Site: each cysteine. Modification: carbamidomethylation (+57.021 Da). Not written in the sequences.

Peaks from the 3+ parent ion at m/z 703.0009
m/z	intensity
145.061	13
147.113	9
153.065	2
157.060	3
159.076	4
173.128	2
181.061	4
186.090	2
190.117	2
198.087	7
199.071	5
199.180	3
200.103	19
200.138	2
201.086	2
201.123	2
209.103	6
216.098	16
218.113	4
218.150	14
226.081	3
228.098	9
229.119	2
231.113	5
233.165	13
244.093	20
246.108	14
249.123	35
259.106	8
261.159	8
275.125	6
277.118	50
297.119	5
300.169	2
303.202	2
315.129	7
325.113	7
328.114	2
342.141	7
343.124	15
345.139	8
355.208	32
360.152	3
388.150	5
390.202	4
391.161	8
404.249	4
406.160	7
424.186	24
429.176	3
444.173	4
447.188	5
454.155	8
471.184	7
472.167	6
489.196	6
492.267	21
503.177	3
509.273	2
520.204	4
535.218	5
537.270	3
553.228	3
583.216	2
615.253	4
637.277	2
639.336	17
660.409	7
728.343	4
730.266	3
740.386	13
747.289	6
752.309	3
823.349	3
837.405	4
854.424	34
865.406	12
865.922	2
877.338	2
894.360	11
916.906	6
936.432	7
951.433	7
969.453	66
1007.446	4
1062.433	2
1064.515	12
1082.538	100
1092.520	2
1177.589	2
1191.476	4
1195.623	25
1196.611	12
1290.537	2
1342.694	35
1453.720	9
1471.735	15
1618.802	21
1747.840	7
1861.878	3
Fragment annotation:
m/z 145.061: b2
m/z 147.113: y1
m/z 159.076: internal-GT
m/z 198.087: internal-TN-H2O
m/z 200.138: y2-H2O
m/z 201.123: y2-NH3
m/z 209.103: internal-HA
m/z 216.098: internal-TN
m/z 218.113: a3
m/z 218.150: y2
m/z 226.081: internal-NE-H2O
m/z 228.098: b3-H2O
m/z 229.119: internal-LD
m/z 231.113: internal-TF-H2O
m/z 233.165: internal-FI-CO
m/z 244.093: internal-NE
m/z 246.108: b3
m/z 249.123: internal-TF
m/z 259.106: internal-EF-H2O
m/z 261.159: internal-FI
m/z 275.125: internal-HH
m/z 277.118: internal-EF
m/z 342.141: b4-H2O
m/z 343.124: b4-NH3
m/z 345.139: internal-TNE
m/z 355.208: y3
m/z 360.152: b4
m/z 388.150: internal-EFE-H2O
m/z 390.202: internal-EFI
m/z 391.161: internal-NEF
m/z 406.160: internal-EFE
m/z 424.186: internal-FEF
m/z 471.184: b5-H2O
m/z 472.167: b5-NH3
m/z 489.196: b5
m/z 492.267: y4
m/z 520.204: internal-NEFE
m/z 537.270: internal-FEFI
m/z 553.228: internal-EFEF
m/z 639.336: y5
m/z 740.386: y6
m/z 747.289: b7-H2O
m/z 837.405: y7-NH3
m/z 854.424: y7
m/z 865.922: y14-NH3(2+)
m/z 894.360: b8-H2O
m/z 936.432: b16-H2O(2+)
m/z 951.433: y8-H2O
m/z 969.453: y8
m/z 1007.446: b9-H2O
m/z 1082.538: y9
m/z 1195.623: y10
m/z 1342.694: y11
m/z 1453.720: y12-H2O
m/z 1471.735: y12
m/z 1618.802: y13
m/z 1747.840: y14
m/z 1861.878: y15
Matches:
1. SGTNEFEFILDNTFHHAK: near certain
Modified residues: none; Theoretical neutral mass: 2105.9807 Da; Precursor error: +0.1 ppm; Cleavages seen: 16 of 17; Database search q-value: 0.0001; Protein match: Biotin carboxyl carrier protein of putative acetyl-CoA/ propionyl-CoA carboxylase (accA, A0A060HPY2); Location: 41-58; Measured neutral mass: 2105.981 Da; Residues the ladder does not order: S1-G2

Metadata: Organism: Nitrososphaera viennensis EN76. Digestion enzyme: trypsin. Instrument: Q Exactive Plus. Note that fragments of known charge are reported as if singly charged.